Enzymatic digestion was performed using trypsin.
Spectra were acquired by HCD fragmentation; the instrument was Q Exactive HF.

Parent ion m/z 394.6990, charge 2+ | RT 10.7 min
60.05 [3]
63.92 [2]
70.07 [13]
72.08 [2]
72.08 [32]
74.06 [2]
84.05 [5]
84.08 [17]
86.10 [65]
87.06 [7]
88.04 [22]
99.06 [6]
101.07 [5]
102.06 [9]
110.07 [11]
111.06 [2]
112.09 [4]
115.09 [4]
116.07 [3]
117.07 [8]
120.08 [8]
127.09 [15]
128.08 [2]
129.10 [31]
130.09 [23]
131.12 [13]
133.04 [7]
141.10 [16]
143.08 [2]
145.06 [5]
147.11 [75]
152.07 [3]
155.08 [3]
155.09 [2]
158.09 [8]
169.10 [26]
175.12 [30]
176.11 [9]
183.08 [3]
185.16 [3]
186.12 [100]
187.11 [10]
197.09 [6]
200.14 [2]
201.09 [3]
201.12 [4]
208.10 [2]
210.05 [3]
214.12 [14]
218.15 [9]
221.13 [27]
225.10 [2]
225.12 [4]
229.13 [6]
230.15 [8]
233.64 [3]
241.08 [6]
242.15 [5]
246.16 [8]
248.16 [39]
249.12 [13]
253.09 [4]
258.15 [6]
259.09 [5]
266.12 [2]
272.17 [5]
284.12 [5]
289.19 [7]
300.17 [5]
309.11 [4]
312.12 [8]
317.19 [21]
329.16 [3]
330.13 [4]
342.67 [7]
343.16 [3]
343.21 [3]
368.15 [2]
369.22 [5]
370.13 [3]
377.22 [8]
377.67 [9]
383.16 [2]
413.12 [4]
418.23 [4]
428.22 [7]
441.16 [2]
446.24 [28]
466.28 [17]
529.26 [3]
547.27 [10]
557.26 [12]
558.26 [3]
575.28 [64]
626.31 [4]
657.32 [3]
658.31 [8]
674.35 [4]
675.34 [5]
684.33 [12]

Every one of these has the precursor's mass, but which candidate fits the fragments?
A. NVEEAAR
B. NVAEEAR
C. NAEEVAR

A (NVEEAAR).

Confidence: 99%
Peak labels: V immonium at 72.08, E-H2O immonium at 84.05, a1 at 87.06, E immonium at 102.06, R-NH3 immonium at 112.09, y1-NH3 at 158.09, y1 at 175.12, a2 at 186.12, b2-NH3 at 197.09, b2 at 214.12, y2 at 246.16, y3-NH3 at 300.17, EEA-H2O internal at 312.12, y3 at 317.19, y6-NH3++ at 329.16, EEA internal at 330.13, b3 at 343.16, y4-H2O at 428.22, y4 at 446.24, y5-H2O at 557.26, y5 at 575.28, y6-NH3 at 657.32, y6 at 674.35